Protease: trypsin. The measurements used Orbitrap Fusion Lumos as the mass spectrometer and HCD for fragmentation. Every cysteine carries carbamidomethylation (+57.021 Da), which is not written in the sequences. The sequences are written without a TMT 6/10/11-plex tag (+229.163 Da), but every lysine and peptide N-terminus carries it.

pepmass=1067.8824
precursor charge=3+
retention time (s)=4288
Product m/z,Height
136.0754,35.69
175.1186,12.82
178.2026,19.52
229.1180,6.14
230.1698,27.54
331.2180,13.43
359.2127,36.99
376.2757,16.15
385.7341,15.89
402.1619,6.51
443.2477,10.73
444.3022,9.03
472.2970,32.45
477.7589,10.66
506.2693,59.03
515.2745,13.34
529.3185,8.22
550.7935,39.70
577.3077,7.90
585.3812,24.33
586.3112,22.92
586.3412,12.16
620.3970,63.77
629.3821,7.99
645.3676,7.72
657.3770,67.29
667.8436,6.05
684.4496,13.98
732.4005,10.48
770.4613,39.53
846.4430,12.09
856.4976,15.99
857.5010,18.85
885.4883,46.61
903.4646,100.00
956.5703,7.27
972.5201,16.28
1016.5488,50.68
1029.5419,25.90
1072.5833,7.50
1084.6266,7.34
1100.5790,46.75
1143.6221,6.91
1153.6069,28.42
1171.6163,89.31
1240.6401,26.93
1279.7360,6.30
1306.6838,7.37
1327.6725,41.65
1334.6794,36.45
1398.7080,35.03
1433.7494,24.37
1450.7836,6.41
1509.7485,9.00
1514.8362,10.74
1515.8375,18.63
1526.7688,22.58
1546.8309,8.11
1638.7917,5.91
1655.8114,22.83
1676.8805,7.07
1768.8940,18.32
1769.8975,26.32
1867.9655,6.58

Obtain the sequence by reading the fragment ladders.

With m/z 1067.8824 and charge 3+, the precursor has a neutral mass of 3200.625 Da.

y series, read from the C-terminus, starting from water plus a proton (19.018):
y1 175.1186: +156.1008 = R
y(n) 645.3676: +470.2490 = a gap that this step does not resolve
y(n) 732.4005: +87.0329 = S
y(n) 846.4430: +114.0425 = N
y(n) 903.4646: +57.0216 = G
y(n) 1016.5488: +113.0842 = L/I
y(n) 1153.6069: +137.0581 = H
y(n) 1240.6401: +87.0332 = S
y(n) 1327.6725: +87.0324 = S
y(n) 1398.7080: +71.0355 = A
y(n) 1526.7688: +128.0608 = Q
y(n) 1655.8114: +129.0426 = E
y(n) 1768.8940: +113.0826 = L/I
y(n) 1867.9655: +99.0715 = V
Mass difference, last y ion to MH+: 1333.67 = a gap that this step does not resolve

With a proton (1.007) as the starting point, the b ladder from the N-terminus reads:
b1 359.2127: +358.2054 = E with the terminal +229.16
b2 472.2970: +113.0843 = L/I
b3 529.3185: +57.0215 = G
b4 586.3412: +57.0227 = G
b5 657.3770: +71.0358 = A
b6 770.4613: +113.0843 = L/I
b7 885.4883: +115.0270 = D
b8 972.5201: +87.0318 = S
b9 1029.5419: +57.0218 = G
b10 1100.5790: +71.0371 = A
b11 1171.6163: +71.0373 = A
b12 1334.6794: +163.0631 = Y
b13 1433.7494: +99.0700 = V
b14 1546.8309: +113.0815 = L/I

That gives ELGGALDSGAAYVLEQASSHLGNS[470.2490]R; these steps do not settle the rest. L stands for leucine or isoleucine, which have the same mass.

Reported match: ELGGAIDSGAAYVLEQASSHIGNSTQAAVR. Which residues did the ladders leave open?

470.2490: TQAAV, 470.249 by calculation
Calculated mass 3200.626 Da; observed 3200.625 Da.

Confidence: 99%
Interpreted peaks: y9 (903.4646); b11 (1171.6163); b5 (657.3770); y10 (1016.5488); b10 (1100.5790); b7 (885.4883); y13 (1327.6725); b6 (770.4613); b1 (359.2127); b12 (1334.6794); imm. Y (136.0754); y14 (1398.7080); b2 (472.2970); y11 (1153.6069); whole tag (230.1698); y12 (1240.6401); y17 iso1 (1769.8975); b9 (1029.5419); b13 (1433.7494); y16 (1655.8114); y15 (1526.7688); y17 (1768.8940); b8 (972.5201); a1 (331.2180); y1 (175.1186); b4 (586.3412); y8 (846.4430); y7 (732.4005); a2 (444.3022); y15-NH3 (1509.7485); b3 (529.3185); b14 (1546.8309); a5 (629.3821); y11²⁺ (577.3077); y6 (645.3676); a10 (1072.5833); a12 (1306.6838); a11 (1143.6221); y18 (1867.9655); internal ID (229.1180); y16-NH3 (1638.7917)
Further peaks fit a co-eluting peptide: EILVGDVGATITDPFK [z=2] - y1 (376.2757); b3 (585.3812); y3 (620.3970); b4 (684.4496); b6 (856.4976)